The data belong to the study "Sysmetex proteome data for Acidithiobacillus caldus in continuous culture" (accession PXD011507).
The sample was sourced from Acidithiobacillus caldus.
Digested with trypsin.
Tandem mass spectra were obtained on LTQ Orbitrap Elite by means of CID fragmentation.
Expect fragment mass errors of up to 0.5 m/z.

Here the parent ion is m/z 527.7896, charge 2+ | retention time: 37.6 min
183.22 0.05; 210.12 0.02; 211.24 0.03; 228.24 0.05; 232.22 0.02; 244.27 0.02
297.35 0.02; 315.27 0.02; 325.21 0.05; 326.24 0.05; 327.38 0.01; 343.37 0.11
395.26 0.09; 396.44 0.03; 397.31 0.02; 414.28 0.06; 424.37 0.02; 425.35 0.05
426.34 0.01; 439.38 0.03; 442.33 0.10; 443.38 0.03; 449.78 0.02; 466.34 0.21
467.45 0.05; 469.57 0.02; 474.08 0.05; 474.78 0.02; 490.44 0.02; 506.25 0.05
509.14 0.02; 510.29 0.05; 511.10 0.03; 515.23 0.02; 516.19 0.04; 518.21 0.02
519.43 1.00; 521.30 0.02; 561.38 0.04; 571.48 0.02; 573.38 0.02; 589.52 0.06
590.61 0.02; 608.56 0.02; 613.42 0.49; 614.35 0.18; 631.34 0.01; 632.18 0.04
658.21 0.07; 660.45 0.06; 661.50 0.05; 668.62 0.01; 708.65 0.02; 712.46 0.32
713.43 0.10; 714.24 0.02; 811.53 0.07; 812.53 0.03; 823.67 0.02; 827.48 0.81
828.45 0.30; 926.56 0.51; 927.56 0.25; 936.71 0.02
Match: KVDVFAYGR (99%)
PTMs: none | Calculated mass: 1053.5607 Da | Error: +3.7 ppm | Explained intensity: 66% | Neutral mass: 1053.565 Da | Residues whose order the peaks leave open: G8-R9
Peaks accounted for:
183.22 0.05 [unassigned]; 210.12 0.02 [unassigned]; 211.24 0.03 [b2-NH3]; 228.24 0.05 [b2]; 232.22 0.02 [y2]; 244.27 0.02 [unassigned]
297.35 0.02 [unassigned]; 315.27 0.02 [unassigned]; 325.21 0.05 [b3-H2O]; 326.24 0.05 [b3-NH3]; 327.38 0.01 [unassigned]; 343.37 0.11 [b3]
395.26 0.09 [y3]; 396.44 0.03 [y3 isotope]; 397.31 0.02 [unassigned]; 414.28 0.06 [unassigned]; 424.37 0.02 [b4-H2O]; 425.35 0.05 [b4-NH3]
426.34 0.01 [b4-NH3 isotope]; 439.38 0.03 [unassigned]; 442.33 0.10 [b4]; 443.38 0.03 [b4 isotope]; 449.78 0.02 [unassigned]; 466.34 0.21 [y4]
467.45 0.05 [y4 isotope]; 469.57 0.02 [unassigned]; 474.08 0.05 [unassigned]; 474.78 0.02 [unassigned]; 490.44 0.02 [unassigned]; 506.25 0.05 [unassigned]
509.14 0.02 [unassigned]; 510.29 0.05 [unassigned]; 511.10 0.03 [unassigned]; 515.23 0.02 [unassigned]; 516.19 0.04 [unassigned]; 518.21 0.02 [unassigned]
519.43 1.00 [unassigned]; 521.30 0.02 [unassigned]; 561.38 0.04 [a5]; 571.48 0.02 [unassigned]; 573.38 0.02 [unassigned]; 589.52 0.06 [b5]
590.61 0.02 [b5 isotope]; 608.56 0.02 [unassigned]; 613.42 0.49 [y5]; 614.35 0.18 [y5 isotope]; 631.34 0.01 [unassigned]; 632.18 0.04 [unassigned]
658.21 0.07 [unassigned]; 660.45 0.06 [b6]; 661.50 0.05 [unassigned]; 668.62 0.01 [unassigned]; 708.65 0.02 [unassigned]; 712.46 0.32 [y6]
713.43 0.10 [y6 isotope]; 714.24 0.02 [unassigned]; 811.53 0.07 [unassigned]; 812.53 0.03 [unassigned]; 823.67 0.02 [unassigned]; 827.48 0.81 [y7]
828.45 0.30 [y7 isotope]; 926.56 0.51 [y8]; 927.56 0.25 [y8 isotope]; 936.71 0.02 [unassigned]